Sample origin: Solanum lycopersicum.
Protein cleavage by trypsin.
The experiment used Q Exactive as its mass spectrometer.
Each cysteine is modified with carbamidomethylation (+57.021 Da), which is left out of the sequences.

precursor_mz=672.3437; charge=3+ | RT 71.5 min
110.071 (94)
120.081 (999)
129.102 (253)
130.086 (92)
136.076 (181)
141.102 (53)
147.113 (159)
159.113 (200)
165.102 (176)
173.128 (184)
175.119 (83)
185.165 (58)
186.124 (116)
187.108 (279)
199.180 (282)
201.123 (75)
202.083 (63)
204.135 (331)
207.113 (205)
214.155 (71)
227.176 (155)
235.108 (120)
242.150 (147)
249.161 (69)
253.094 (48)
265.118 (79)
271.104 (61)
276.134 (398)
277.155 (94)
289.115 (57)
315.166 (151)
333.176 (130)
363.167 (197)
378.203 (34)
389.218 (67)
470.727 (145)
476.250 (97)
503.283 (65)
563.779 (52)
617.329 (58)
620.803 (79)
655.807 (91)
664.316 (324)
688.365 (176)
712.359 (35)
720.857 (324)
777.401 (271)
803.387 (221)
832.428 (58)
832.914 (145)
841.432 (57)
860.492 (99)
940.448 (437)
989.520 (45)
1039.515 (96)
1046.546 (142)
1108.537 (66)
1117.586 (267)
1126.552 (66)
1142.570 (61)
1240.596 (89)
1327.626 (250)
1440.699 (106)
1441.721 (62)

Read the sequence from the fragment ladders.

The precursor, m/z 672.3437 with charge state 3+, has neutral mass 2014.009 Da.

The y ions, taken from the C-terminus, build up from water plus a proton (19.018):
y1 147.113: +128.095 = K
y2 204.135: +57.022 = G
y3 333.176: +129.041 = E
y5 503.283: +170.107 = a gap consistent with A + V, or G + L/I
y6 617.329: +114.046 = N
y7 688.365: +71.036 = A
y8 803.387: +115.022 = D
y9 940.448: +137.061 = H
y10 1039.515: +99.067 = V
y11 1126.552: +87.037 = S
y12 1240.596: +114.044 = N
y13 1327.626: +87.030 = S
y14 1440.699: +113.073 = L/I
From the final y ion to the full peptide (MH+): 574.32 = unidentified residues

These steps get as far as [574.32]LSNSVHDAN[170.107]EGK, leaving the gaps open. Any L could be I.

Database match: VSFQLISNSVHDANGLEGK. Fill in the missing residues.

- VSFQL: calculated 574.311, observed 574.32
- GL: calculated 170.106, observed 170.107
Peptide mass: 2014.012 Da (calculated).

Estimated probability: 0.99
Peak identities:
imm(H): 110.071
imm(F): 120.081
y1-H2O: 129.102
y1-NH3: 130.086
y1: 147.113
a2: 159.113
internal IS-CO: 173.128
y2-H2O: 186.124
b2: 187.108
internal LI-CO: 199.180
internal IS: 201.123
internal SN: 202.083
y2: 204.135
internal SF-CO: 207.113
internal QL-CO: 214.155
internal LI: 227.176
internal SF: 235.108
internal QL: 242.150
internal HD: 253.094
internal SNS-H2O: 271.104
internal FQ: 276.134
internal SNS: 289.115
y3-H2O: 315.166
y3: 333.176
internal SFQ: 363.167
internal FQL: 389.218
y9^2+: 470.727
internal SFQL: 476.250
y5: 503.283
y11^2+: 563.779
y6: 617.329
y12^2+: 620.803
y13-NH3^2+: 655.807
y13^2+: 664.316
y7: 688.365
y14^2+: 720.857
y15^2+: 777.401
y8: 803.387
y16-H2O^2+: 832.428
b16-H2O^2+: 832.914
y16^2+: 841.432
y9: 940.448
y10: 1039.515
y11-H2O: 1108.537
y11: 1126.552
y12: 1240.596
y13: 1327.626
y14: 1440.699